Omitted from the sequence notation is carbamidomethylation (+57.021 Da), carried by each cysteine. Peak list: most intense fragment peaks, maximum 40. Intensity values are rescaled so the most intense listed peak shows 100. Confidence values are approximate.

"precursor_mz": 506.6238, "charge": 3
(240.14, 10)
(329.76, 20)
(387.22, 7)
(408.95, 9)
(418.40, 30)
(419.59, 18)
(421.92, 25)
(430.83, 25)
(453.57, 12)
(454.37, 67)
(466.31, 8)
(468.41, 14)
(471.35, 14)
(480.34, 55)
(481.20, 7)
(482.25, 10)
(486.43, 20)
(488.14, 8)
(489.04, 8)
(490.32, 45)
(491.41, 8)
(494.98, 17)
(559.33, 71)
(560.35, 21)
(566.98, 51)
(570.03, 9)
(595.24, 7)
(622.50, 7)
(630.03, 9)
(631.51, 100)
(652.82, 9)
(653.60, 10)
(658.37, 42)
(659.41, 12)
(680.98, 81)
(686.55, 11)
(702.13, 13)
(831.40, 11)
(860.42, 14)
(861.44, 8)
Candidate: KPFLSESAVGELLK
Estimated confidence: 0.90
Elemental formula: C70H116N16O21
Monoisotopic mass: 1516.8501 Da
Mass error: -0.3 ppm
Explained intensity: 39%
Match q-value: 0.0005
Protein: phosphoribosylformylglycinamidine synthase (KP509_32G050500, A0A8T2QUX2)
Residues: 96-109
Precursor neutral mass: 1516.850 Da
Residues the ladder does not order: K1-L4, S5-E6, S7-A8, G10-L12, L13-K14
Peak labels:
(240.14, 10) (unassigned)
(329.76, 20) (y6++)
(387.22, 7) (unassigned)
(408.95, 9) (y8++)
(418.40, 30) (unassigned)
(419.59, 18) (unassigned)
(421.92, 25) (b8-H2O++)
(430.83, 25) (b8++)
(453.57, 12) (unassigned)
(454.37, 67) (unassigned)
(466.31, 8) (unassigned)
(468.41, 14) (unassigned)
(471.35, 14) (b9-H2O++)
(480.34, 55) (b9++)
(481.20, 7) (unassigned)
(482.25, 10) (unassigned)
(486.43, 20) (b4+)
(488.14, 8) (unassigned)
(489.04, 8) (unassigned)
(490.32, 45) (unassigned)
(491.41, 8) (unassigned)
(494.98, 17) (unassigned)
(559.33, 71) (y5+)
(560.35, 21) (y5+ M+1)
(566.98, 51) (unassigned)
(570.03, 9) (unassigned)
(595.24, 7) (unassigned)
(622.50, 7) (unassigned)
(630.03, 9) (b12++)
(631.51, 100) (unassigned)
(652.82, 9) (unassigned)
(653.60, 10) (unassigned)
(658.37, 42) (y6+)
(659.41, 12) (y6+ M+1)
(680.98, 81) (unassigned)
(686.55, 11) (b13++ or y13-H2O++)
(702.13, 13) (unassigned)
(831.40, 11) (unassigned)
(860.42, 14) (b8+)
(861.44, 8) (b8+ M+1)

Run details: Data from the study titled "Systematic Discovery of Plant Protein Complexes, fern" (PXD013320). The sample originates from Ceratopteris richardii. Recorded for this sample: run type: fraction series; material: frond extract; extract: native extract, size exclusion chromatography. The enzyme used for digestion was trypsin. The instrument was Orbitrap Fusion. Fragment m/z values are accurate only to about 0.5.